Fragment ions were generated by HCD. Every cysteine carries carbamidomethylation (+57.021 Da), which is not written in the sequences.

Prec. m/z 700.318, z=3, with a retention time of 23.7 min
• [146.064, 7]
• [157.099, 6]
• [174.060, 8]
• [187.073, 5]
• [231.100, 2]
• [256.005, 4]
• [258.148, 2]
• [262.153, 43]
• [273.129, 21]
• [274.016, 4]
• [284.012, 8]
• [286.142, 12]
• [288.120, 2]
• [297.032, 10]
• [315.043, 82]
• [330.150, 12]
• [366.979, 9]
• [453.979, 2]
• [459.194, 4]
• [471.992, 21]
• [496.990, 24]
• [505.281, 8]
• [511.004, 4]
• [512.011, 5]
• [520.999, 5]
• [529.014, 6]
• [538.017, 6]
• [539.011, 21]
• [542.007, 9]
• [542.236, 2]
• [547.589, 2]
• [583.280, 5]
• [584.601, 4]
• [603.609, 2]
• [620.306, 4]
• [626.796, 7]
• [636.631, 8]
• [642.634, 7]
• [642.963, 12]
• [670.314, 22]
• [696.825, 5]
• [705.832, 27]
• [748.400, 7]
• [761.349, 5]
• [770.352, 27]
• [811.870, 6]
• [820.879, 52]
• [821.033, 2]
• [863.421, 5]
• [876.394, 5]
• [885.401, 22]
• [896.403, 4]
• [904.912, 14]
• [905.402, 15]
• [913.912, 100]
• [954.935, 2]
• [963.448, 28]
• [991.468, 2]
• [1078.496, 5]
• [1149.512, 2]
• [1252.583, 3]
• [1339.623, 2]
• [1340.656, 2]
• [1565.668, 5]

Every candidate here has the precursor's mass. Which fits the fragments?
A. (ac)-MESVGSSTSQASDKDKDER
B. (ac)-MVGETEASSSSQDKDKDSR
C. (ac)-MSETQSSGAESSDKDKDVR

B ((ac)-MVGETEASSSSQDKDKDSR). b and y ion matches: 2 for A, 20 for B and 2 for C.

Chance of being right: 0.99
Marked peaks:
262.153 → y2
505.281 → y4
620.306 → y5
748.400 → y6
863.421 → y7
583.280 → y10^2
1252.583 → y11
626.796 → y11^2
1339.623 → y12
670.314 → y12^2
705.832 → y13^2
770.352 → y14^2
820.879 → y15^2
885.401 → y16^2
913.912 → y17^2
963.448 → y18^2
642.634 → y18^3
174.060 → b1
273.129 → b2
330.150 → b3
459.194 → b4
696.825 → y13-18^2
761.349 → y14-18^2
811.870 → y15-18^2
876.394 → y16-18^2
904.912 → y17-18^2
905.402 → y17-17^2
954.935 → y18-17^2
542.236 → b5-18
146.064 → a1
157.099 → internal VG
187.073 → internal GE
231.100 → internal ET
286.142 → internal VGE
288.120 → internal GET
642.963 → y18^3 isotope